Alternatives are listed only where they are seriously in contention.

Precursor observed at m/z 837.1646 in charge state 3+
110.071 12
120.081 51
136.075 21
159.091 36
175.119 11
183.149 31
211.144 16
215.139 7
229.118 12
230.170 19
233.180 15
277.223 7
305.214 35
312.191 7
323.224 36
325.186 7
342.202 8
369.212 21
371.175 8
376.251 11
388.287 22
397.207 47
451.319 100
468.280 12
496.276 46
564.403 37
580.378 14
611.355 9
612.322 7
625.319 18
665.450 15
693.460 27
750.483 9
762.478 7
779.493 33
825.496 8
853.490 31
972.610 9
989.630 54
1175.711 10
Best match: [+304.2071]-KFIC[+57.0215]PLTGLWPINTLK[+304.2071]
Confidence: 0.60
Alternatives: K[+304.2071]FIC[+57.0215]PLTGLWPINTLK[+304.2071], 0.35
The fragments leave the site open.
Observed mass: 2508.472 Da
Fragment matches, assuming the first: 451.319 = y1, 564.403 = y2, 665.450 = y3, 779.493 = y4, 989.630 = y6, 1175.711 = y7, 580.378 = b2, 693.460 = b3, 853.490 = b4, 611.355 = b8++, 972.610 = y6-NH3, 825.496 = a4, 183.149 = int(PL-CO), 211.144 = int(PL), 215.139 = int(LT), 312.191 = int(PLT), 325.186 = int(PIN), 369.212 = int(PLTG), 371.175 = int(IC[+57.0215]P), 120.081 = imm F, 159.091 = imm W, 305.214 = cleaved tag

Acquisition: Species: Homo sapiens. Enzyme: trypsin. Instrument: Orbitrap Exploris 480, HCD.